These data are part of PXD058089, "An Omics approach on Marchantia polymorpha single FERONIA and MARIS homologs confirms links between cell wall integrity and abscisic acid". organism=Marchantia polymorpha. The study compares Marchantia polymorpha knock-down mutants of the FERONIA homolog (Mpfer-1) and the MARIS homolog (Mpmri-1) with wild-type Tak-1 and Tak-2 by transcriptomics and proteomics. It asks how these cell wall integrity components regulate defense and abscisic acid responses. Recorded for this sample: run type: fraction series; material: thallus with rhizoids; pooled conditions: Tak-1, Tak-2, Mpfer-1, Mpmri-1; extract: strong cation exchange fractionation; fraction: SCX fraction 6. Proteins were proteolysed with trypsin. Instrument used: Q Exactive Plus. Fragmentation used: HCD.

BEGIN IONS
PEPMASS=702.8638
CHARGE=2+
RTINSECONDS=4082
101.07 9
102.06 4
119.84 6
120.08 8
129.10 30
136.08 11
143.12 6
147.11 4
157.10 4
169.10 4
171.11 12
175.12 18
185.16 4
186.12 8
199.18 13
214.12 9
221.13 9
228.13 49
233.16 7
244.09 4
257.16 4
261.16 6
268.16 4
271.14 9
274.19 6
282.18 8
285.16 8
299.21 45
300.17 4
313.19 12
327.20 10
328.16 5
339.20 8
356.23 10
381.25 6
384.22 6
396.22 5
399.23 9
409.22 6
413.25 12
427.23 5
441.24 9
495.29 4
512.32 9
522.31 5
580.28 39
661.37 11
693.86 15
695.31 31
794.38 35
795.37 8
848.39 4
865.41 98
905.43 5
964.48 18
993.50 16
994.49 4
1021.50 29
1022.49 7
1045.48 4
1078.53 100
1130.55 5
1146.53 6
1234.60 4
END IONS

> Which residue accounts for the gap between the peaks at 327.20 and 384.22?
The observed gap, 57.02, agrees with the residue mass of glycine (G), 57.02.

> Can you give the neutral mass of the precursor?
The value is 1403.713 Da, the product of (m/z − 1.00728) and 2.

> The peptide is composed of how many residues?
15 residues long.

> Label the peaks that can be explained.
175.12 → y1
409.22 → y3
580.28 → y5
695.31 → y6
794.38 → y7
865.41 → y8
964.48 → y9
1021.50 → y10
1078.53 → y11
171.11 → b2
228.13 → b3
327.20 → b4
384.22 → b5
441.24 → b6
848.39 → y8-NH3
143.12 → a2
299.21 → a4
356.23 → a5
413.25 → a6
693.86 → parent-H2O++
129.10 → internal GV-CO
157.10 → internal GV
214.12 → internal GGV
271.14 → internal GGVG
285.16 → internal GGVA
313.19 → internal VGGV
120.08 → imm F

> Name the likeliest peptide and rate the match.
1) LGGVGGVAVDGNSFR: 0.99

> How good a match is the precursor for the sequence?
Since the calculated m/z is 702.8651, the error works out to -1.9 ppm.

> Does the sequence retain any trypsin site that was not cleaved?
Count: 0.

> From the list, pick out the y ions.
y1, y3, y5, y6, y7, y8, y9, y10 and y11.

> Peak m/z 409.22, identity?
At m/z 409.22: y3, corresponding to the last 3 residues (SFR), charge 1+.